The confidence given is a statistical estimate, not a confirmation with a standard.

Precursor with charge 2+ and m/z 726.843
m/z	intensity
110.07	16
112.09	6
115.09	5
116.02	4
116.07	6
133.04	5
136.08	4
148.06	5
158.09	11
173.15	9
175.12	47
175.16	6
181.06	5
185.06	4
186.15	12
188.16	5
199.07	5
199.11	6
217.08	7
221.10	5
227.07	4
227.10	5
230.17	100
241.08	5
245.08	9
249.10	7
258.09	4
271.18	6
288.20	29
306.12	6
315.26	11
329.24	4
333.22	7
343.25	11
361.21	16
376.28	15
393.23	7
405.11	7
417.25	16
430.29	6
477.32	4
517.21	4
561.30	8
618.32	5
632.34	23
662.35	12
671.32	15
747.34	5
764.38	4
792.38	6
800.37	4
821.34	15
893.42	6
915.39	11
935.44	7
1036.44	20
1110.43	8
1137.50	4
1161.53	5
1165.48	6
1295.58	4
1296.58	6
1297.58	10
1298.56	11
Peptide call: [TMT6plex]-LSSDC[Carbamidomethyl]EDQ[Deamidated]IR (almost certain)
Molecular formula: C55[13C]4H98N15[15N]O24S | Bonds covered: 7 of 9 | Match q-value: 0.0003 | Protein match: Golgi apparatus protein 1 (GLG1, Q92896) | Location: 980-989 | Species: Homo sapiens | Neutral mass: 1451.671 Da
Peak annotations: 112.09 -> imm(R-NH3) | 133.04 -> imm(C(cam)) | 158.09 -> y(1)-NH3 | 175.12 -> y(1) | 230.17 -> intact tag | 271.18 -> y(2)-NH3 | 288.20 -> y(2) | 315.26 -> a(1) | 343.25 -> b(1) | 405.11 -> int DC[Carbamidomethyl]E | 417.25 -> y(3) | 430.29 -> b(2) | 632.34 -> b(4) | 764.38 -> a(5) | 792.38 -> b(5) | 821.34 -> y(6) | 1036.44 -> b(7) | 1110.43 -> y(9) | 1137.50 -> a(8) | 1165.48 -> b(8)

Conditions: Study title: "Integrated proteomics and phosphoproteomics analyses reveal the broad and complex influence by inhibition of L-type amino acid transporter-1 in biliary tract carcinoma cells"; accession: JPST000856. The origin of the sample is Homo sapiens. For digestion, trypsin was used. Run on Q Exactive.